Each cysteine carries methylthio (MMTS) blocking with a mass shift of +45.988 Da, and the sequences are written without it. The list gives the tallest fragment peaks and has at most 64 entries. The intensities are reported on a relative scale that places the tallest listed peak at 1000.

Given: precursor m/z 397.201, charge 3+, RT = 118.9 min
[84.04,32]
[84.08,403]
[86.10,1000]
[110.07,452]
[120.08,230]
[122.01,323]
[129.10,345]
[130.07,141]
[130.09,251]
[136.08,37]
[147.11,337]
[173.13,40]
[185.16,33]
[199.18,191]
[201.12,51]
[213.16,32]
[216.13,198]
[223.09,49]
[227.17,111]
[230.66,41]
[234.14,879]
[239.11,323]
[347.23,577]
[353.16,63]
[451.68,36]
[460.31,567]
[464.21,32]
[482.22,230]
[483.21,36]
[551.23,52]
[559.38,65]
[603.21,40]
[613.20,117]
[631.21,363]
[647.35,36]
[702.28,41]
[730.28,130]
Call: HTWGCVLLSK
Assignment confidence: secure, 99%
PTMs: only the fixed ones; Elemental formula: C53H84N14O13S2; Explained intensity: 86%; Cleavages seen: 7 of 9; Taxon: Saccharomyces cerevisiae; Neutral mass: 1188.581 Da
Peak annotations: 147.11 -> y1+, 234.14 -> y2+, 347.23 -> y3+, 460.31 -> y4+, 230.66 -> y4++, 559.38 -> y5+, 239.11 -> b2+, 482.22 -> b4+, 631.21 -> b5+, 730.28 -> b6+, 129.10 -> y1-H2O+, 130.09 -> y1-NH3+, 216.13 -> y2-H2O+, 464.21 -> b4-H2O+, 613.20 -> b5-H2O+, 702.28 -> a6+, 173.13 -> internal-LS-CO, 185.16 -> internal-VL-CO, 199.18 -> internal-LL-CO, 201.12 -> internal-LS, 213.16 -> internal-VL, 227.17 -> internal-LL, 84.08 -> imm(K-NH3), 86.10 -> imm(L/I), 110.07 -> imm(H)

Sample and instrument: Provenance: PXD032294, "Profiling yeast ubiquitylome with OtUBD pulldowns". The biological source of the sample is Saccharomyces cerevisiae. Conditions of this sample: material: whole cell lysate, affinity pulldown eluate; medium: YPD; time: mid-exponential phase. Digestion protease: trypsin. Instrument = Q Exactive.